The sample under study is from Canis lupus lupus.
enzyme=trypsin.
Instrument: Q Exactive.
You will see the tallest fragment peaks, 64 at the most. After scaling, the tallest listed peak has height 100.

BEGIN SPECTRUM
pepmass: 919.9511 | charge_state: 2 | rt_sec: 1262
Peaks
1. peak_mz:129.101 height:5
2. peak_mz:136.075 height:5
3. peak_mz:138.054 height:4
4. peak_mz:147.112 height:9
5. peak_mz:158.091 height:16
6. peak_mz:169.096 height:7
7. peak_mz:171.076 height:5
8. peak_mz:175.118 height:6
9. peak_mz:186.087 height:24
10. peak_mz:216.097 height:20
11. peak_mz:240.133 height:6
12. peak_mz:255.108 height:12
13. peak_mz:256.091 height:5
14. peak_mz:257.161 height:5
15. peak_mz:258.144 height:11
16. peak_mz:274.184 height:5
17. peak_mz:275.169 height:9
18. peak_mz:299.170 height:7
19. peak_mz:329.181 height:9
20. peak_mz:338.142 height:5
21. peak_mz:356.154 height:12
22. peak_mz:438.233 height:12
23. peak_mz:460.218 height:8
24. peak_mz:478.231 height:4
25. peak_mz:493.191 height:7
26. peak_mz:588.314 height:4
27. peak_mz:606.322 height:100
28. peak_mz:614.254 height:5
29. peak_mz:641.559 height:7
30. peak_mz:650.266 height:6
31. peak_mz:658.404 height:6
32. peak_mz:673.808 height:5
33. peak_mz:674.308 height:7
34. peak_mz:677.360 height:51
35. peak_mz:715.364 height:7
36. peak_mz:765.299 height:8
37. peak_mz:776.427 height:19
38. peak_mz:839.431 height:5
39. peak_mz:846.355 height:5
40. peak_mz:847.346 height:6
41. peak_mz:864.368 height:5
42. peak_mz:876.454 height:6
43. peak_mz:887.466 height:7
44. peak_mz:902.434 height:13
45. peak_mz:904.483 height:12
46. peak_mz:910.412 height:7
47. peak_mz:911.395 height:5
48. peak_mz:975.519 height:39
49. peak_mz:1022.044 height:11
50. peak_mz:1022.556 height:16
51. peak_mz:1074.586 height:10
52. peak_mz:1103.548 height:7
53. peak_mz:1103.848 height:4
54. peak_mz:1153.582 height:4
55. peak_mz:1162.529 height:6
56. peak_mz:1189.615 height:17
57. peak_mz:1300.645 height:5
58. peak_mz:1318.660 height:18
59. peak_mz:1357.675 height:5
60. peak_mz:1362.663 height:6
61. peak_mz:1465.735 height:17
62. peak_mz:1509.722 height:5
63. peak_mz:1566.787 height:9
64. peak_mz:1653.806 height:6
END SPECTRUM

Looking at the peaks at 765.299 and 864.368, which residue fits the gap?
The spacing of 99.069 matches valine (V), whose residue mass is 99.068.

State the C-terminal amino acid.
That is lysine (K).

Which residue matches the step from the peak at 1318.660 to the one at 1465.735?
That is a gap of 147.075, so it matches phenylalanine (F) (residue mass 147.068).

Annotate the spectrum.
  147.112 y1
  275.169 y2
  438.233 y3
  606.322 y5
  677.360 y6
  776.427 y7
  904.483 y8
  975.519 y9
  1074.586 y10
  1189.615 y11
  1318.660 y12
  1465.735 y13
  1566.787 y14
  1653.806 y15
  186.087 b2
  765.299 b7
  864.368 b8
  1162.529 b11
  129.101 y1-H2O
  257.161 y2-H2O
  258.144 y2-NH3
  887.466 y8-NH3
  1300.645 y12-H2O
  255.108 b3-H2O
  256.091 b3-NH3
  356.154 b4-H2O
  846.355 b8-H2O
  847.346 b8-NH3
  158.091 a2
  169.096 internal AP
  240.133 internal APA
  299.170 internal VAQ
  460.218 internal PAYQ
  493.191 internal TFED
  136.075 imm Y

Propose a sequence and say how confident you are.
{"NASTFEDVAQVAPAYQK": 0.99}

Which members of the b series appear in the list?
b2, b7, b8 and b11.

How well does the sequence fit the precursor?
By calculation the m/z is 919.9496, which means an error of +1.6 ppm.

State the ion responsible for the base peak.
m/z 606.322, ion y5, the last 5 residues (PAYQK), charge 1+.

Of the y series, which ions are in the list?
y1, y2, y3, y5, y6, y7, y8, y9, y10, y11, y12, y13, y14 and y15.